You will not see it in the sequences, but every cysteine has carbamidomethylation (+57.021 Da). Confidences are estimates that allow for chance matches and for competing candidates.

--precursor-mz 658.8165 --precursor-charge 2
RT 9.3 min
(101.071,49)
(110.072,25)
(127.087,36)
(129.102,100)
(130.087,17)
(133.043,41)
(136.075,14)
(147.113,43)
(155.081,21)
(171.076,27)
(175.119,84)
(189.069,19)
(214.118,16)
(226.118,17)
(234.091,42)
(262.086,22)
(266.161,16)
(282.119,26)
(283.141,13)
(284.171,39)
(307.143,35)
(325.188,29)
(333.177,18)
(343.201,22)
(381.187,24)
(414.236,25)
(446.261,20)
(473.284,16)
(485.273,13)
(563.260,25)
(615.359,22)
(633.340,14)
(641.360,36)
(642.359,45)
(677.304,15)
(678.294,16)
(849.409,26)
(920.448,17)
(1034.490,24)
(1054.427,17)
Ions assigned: y1 = 147.113 | y2 = 284.171 | y5 = 633.340 | y7 = 849.409 | y8 = 920.448 | y9 = 1034.490 | b2 = 155.081 | b3 = 283.141 | y1-H2O = 129.102 | y1-NH3 = 130.087 | y2-H2O = 266.161 | a2 = 127.087 | imm(Q) = 101.071 | imm(H) = 110.072 | imm(Y) = 136.075
Top hit: GPQNATDSYVHK
How sure: confident, 99%
Modified residues: none
Theoretical neutral mass: 1315.6157 Da
Mass error: +2.1 ppm
Share of listed intensity explained: 40%
Protein: Pleiotropic regulator 1 (PLRG1, O43660)
Residues: 69-80
Precursor neutral mass: 1315.618 Da

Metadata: The biological material was derived from Homo sapiens. Recorded for this sample: strain: HEK293T; material: cell lysate; extract: anti-FLAG immunoprecipitate, 3×FLAG peptide eluate; time: 48 h after transfection. The enzyme used for digestion was trypsin. Data were collected with HCD fragmentation on Q Exactive HF.